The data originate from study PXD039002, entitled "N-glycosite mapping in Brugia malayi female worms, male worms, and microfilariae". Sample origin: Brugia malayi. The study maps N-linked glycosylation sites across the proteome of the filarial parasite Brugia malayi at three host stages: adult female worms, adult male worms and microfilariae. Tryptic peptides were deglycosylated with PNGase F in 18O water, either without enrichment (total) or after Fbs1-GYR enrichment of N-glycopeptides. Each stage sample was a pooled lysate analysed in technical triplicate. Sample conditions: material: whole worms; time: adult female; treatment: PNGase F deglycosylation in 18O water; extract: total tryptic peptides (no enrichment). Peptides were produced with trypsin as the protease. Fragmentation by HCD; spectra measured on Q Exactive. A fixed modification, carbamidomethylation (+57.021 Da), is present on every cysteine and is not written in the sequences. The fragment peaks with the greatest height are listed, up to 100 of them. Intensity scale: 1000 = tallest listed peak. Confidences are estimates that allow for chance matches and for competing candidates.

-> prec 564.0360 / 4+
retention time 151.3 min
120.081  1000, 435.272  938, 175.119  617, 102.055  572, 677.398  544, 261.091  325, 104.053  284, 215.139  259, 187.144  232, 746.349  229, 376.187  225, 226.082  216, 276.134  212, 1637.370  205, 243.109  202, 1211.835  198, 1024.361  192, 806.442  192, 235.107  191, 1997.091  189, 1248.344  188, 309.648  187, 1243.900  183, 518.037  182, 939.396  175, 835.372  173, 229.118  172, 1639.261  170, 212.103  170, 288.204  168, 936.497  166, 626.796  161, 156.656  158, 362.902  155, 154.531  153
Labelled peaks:
ion	m/z
imm. E	102.055
imm. M	104.053
imm. F	120.081
y1	175.119
TL-CO internal	187.144
TL internal	215.139
b2	229.118
QN internal	243.109
ME internal	261.091
FQ internal	276.134
y2	288.204
b3	376.187
y3	435.272
y5	677.398
b6	746.349
y6	806.442
Proposed peptide: IDFQNQVQTLMEELEFLR [probable]
PTMs: none
Theoretical neutral mass: 2252.1147 Da
Backbone bonds with an ion: 8 of 17
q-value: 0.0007
Protein match: BMA-IFB-1, isoform b (bma-ifb-1, A0A0J9XVJ6)
Position in protein: 243-260
Protein's organism: Brugia malayi
Precursor neutral mass: 2252.115 Da
Residues the ladder does not order: I1-D2, Q4-Q6, V7-E12, L14-E15